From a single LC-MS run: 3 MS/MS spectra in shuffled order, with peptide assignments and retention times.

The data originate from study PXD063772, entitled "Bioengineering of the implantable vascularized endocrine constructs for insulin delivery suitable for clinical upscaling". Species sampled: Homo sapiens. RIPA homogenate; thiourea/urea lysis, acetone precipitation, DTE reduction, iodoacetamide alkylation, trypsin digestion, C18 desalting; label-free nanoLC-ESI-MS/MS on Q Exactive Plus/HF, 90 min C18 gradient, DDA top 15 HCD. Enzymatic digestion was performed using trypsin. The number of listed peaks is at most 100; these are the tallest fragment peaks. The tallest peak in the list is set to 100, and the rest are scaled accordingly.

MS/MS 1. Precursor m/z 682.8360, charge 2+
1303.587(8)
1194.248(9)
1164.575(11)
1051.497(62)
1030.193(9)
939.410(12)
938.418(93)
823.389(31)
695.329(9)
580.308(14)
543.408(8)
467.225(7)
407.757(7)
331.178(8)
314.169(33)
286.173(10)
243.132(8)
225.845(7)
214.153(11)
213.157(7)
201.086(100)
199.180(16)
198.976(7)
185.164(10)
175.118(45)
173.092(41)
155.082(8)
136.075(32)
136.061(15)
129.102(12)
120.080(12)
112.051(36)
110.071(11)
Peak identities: 175.12 [y1], 467.23 [y3], 580.31 [y4], 695.33 [y5], 823.39 [y6], 938.42 [y7], 1051.50 [y8], 1164.58 [y9], 201.09 [b2], 314.17 [b3], 173.09 [a2], 286.17 [a3], 243.13 [internal-EI], 136.08 [imm Y]
Putative peptide: AEIIDQDLYER
Probability: 0.99
Retention time: 35.9 min

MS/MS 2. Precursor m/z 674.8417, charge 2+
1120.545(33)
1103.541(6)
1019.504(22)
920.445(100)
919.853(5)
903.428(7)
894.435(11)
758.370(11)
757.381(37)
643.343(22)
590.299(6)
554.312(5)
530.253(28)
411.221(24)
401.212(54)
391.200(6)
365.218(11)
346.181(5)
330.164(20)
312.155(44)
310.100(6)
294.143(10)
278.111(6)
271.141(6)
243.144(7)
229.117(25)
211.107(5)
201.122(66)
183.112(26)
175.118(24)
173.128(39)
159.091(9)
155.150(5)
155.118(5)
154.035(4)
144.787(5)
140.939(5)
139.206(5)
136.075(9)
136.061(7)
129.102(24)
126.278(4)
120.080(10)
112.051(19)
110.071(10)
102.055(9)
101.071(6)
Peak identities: 175.12 [y1], 401.21 [y3], 530.25 [y4], 643.34 [y5], 757.38 [y6], 920.45 [y7], 1019.50 [y8], 1120.55 [y9], 229.12 [b2], 330.16 [b3], 903.43 [y7-17], 1103.54 [y9-17], 211.11 [b2-18], 312.16 [b3-18], 411.22 [b4-18], 102.06 [a1], 201.12 [a2], 278.11 [internal-YN], 136.08 [imm Y]
Putative peptide: EVTVYNLEPER
Probability: 0.99
Retention time: 35.0 min

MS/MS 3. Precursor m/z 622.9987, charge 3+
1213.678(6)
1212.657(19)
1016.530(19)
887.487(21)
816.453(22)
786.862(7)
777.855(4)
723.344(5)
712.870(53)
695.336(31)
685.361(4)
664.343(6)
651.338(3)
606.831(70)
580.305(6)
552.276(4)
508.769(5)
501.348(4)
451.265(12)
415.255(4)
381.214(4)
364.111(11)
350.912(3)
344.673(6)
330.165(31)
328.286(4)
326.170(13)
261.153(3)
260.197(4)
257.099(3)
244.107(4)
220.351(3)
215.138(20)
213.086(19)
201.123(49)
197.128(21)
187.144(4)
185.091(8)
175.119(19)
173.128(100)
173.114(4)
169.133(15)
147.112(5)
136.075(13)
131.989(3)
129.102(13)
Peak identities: 175.12 [y1], 501.35 [y4], 816.45 [y7], 887.49 [y8], 1016.53 [y9], 508.77 [y9^2], 1212.66 [y11], 606.83 [y11^2], 664.34 [y12^2], 712.87 [y13^2], 201.12 [b2], 330.17 [b3], 173.13 [a2], 169.13 [internal-PV-28], 185.09 [internal-PD-28], 197.13 [internal-PV], 213.09 [internal-PD], 326.17 [internal-IPD]
Putative peptide: TVEIPDPVEAGEEVKVR
Probability: 0.99
Retention time: 37.8 min